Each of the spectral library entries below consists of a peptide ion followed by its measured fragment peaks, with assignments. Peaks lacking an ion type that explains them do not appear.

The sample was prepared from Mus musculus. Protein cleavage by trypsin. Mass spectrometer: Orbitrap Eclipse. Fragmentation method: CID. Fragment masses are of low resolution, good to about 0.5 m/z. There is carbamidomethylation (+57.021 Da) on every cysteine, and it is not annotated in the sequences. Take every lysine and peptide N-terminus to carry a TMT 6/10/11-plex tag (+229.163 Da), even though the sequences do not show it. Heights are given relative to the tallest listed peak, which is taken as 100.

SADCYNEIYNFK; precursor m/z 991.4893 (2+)
376.4 26 y1
503.3 74 b3
523.3 26 y2
637.6 18 y3
663.2 14 b4
798.3 9 a5
800.4 83 y4
826.3 14 b5
913.4 20 y5
982.6 77 prec-H2O++
1041.4 9 a7
1042.6 17 y6
1069.3 50 b7
1156.4 13 y7
1182.6 46 b8
1317.6 9 a9
1319.7 17 y8
1345.5 19 b9
1459.5 16 b10
1460.4 10 b10 iso1
1462.7 15 y9-NH3
1479.7 100 y9
1606.6 26 b11
1665.7 11 y11
Posterior probability: 0.99

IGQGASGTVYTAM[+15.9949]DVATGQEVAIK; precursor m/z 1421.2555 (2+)
560.3 41 y3
561.4 16 y3 iso1
788.4 17 y5
901.5 41 b8
973.5 54 y7
974.6 18 y7 iso1
1000.5 69 b9
1001.6 31 b9 iso1
1074.5 46 y8
1075.5 28 y8 iso1
1163.5 58 b10
1164.6 46 b10 iso1
1244.7 100 y10
1245.7 98 y10 iso1
1264.6 33 b11
1265.6 30 b11 iso1
1335.6 23 b12
1597.6 47 b14
1679.8 41 b15-NH3
1696.7 26 b15
Posterior probability: 0.99